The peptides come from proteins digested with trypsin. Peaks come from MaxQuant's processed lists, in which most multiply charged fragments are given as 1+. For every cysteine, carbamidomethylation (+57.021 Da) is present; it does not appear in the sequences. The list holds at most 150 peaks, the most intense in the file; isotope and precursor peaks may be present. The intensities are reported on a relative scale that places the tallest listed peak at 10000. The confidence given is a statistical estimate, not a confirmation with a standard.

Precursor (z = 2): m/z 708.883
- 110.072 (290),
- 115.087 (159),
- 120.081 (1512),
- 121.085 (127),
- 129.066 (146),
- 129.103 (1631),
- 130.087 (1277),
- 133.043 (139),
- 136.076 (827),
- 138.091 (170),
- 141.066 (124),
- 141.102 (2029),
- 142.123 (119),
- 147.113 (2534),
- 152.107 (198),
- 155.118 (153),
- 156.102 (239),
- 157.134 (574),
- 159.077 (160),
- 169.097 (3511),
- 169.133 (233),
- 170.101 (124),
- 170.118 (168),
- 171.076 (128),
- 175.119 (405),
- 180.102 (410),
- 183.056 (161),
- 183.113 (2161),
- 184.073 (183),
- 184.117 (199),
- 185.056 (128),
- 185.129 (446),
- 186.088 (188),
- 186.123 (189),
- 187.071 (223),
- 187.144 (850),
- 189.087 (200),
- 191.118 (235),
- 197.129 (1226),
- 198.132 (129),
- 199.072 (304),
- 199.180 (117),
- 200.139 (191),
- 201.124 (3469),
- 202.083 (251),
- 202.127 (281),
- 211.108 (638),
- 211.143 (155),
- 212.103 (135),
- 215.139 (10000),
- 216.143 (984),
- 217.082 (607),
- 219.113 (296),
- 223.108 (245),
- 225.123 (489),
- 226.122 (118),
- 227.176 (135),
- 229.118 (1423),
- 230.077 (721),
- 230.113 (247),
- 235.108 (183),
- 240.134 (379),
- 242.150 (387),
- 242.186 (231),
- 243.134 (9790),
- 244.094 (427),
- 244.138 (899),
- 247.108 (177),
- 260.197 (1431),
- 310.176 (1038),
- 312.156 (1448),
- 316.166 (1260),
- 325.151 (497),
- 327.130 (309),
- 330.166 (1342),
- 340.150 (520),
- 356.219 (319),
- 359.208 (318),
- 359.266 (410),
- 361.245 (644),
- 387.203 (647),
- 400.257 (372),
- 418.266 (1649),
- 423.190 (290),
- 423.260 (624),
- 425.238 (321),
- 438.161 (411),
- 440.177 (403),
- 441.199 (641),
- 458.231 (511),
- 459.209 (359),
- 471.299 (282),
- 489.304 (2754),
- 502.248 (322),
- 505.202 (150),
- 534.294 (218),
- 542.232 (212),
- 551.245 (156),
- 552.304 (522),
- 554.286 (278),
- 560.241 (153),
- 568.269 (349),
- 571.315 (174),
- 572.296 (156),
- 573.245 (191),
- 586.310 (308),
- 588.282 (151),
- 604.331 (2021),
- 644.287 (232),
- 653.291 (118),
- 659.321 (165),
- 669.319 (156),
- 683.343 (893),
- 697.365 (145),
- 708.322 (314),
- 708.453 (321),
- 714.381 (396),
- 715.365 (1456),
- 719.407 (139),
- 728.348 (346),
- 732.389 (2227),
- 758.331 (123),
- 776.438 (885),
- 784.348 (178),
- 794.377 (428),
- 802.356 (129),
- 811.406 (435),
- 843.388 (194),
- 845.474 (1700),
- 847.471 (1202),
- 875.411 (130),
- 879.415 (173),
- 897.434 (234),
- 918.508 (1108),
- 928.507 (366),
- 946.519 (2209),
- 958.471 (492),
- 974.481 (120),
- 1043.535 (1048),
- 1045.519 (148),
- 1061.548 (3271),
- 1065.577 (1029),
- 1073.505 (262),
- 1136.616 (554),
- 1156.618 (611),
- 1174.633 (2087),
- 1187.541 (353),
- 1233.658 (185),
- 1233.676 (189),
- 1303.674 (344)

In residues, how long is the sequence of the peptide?
It has 13 residues.

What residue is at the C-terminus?
K = lysine.

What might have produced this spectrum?
LEIDTLQDAGTLK
Probability correct: 99%

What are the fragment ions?
129.066 = internal-AG | 129.103 = y1-H2O | 130.087 = y1-NH3 | 141.066 = internal-GT-H2O | 147.113 = y1 | 159.077 = internal-GT | 187.071 = internal-DA | 189.087 = internal-DT-CO | 199.072 = internal-DT-H2O | 201.124 = internal-ID-CO | 202.127 = internal-ID-CO M+1 | 212.103 = internal-AGT-H2O | 215.139 = a2 | 216.143 = a2 M+1 | 217.082 = internal-DT | 225.123 = b2-H2O | 229.118 = internal-ID | 230.113 = internal-AGT | 242.150 = internal-LQ | 242.186 = y2-H2O | 243.134 = b2 | 244.094 = internal-QD | 244.138 = b2 M+1 | 260.197 = y2 | 312.156 = internal-IDT-H2O | 330.166 = internal-IDT | 356.219 = b3 | 361.245 = y3 | 400.257 = y4-H2O | 418.266 = y4 | 459.209 = internal-EIDT | 489.304 = y5 | 554.286 = b5-H2O | 572.296 = b5 | 604.331 = y6 | 714.381 = y7-H2O | 715.365 = y7-NH3 | 732.389 = y7 | 845.474 = y8 | 928.507 = y9-H2O | 946.519 = y9 | 1043.535 = y10-H2O | 1061.548 = y10 | 1156.618 = y11-H2O | 1174.633 = y11 | 1303.674 = y12

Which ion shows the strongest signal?
m/z 215.139 is a2: the first 2 residues (LE), charge 1+, minus CO.

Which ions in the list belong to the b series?
b2, b3 and b5.

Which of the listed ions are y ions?
y1, y2, y3, y4, y5, y6, y7, y8, y9, y10, y11 and y12.

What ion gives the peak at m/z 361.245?
The peak at m/z 361.245 comes from y3, that is, the last 3 residues (TLK), charge 1+.